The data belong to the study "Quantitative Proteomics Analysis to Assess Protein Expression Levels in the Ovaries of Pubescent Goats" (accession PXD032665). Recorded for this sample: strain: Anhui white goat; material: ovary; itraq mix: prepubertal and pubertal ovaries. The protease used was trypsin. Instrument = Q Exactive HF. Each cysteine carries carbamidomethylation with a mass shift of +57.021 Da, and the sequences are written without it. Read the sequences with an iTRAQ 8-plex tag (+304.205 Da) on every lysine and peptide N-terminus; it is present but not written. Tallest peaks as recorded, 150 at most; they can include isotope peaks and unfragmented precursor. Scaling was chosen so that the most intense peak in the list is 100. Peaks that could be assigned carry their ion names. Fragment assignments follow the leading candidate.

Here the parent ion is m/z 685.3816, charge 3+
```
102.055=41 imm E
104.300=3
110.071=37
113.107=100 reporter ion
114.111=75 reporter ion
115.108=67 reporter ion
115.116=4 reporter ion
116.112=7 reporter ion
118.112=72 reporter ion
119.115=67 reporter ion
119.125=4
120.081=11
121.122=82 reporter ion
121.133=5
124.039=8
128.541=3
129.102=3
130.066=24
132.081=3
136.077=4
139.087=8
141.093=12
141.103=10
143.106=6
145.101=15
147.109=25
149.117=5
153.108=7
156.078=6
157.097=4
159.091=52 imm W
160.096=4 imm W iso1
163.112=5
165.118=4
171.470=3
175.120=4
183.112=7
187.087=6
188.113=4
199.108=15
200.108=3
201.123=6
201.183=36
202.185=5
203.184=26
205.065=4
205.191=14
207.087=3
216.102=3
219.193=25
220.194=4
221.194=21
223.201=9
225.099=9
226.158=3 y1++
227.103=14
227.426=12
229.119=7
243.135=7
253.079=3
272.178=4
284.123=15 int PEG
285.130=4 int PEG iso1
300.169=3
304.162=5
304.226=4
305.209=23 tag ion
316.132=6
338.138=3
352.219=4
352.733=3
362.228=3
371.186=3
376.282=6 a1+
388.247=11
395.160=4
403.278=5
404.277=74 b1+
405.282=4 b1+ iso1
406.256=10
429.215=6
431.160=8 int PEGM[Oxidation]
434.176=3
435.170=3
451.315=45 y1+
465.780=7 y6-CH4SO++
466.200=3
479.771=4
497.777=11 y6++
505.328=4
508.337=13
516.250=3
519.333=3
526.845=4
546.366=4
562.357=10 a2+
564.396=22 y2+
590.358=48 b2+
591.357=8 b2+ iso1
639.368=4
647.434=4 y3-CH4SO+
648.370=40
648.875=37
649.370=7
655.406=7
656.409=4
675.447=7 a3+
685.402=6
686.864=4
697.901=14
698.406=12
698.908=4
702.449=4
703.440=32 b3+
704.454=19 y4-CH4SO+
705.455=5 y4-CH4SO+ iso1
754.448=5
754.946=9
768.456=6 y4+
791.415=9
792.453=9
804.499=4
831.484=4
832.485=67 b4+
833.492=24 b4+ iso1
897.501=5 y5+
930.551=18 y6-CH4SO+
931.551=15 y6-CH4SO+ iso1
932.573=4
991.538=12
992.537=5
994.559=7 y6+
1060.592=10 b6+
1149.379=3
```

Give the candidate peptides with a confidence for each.
VWLEVEPEGM[Oxidation]LK
Match confidence: confident

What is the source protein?
Cell surface glycoprotein MUC18 (MCAM, A0A452EHK0), residues 251 to 262; number of other genes with the same peptide: 3.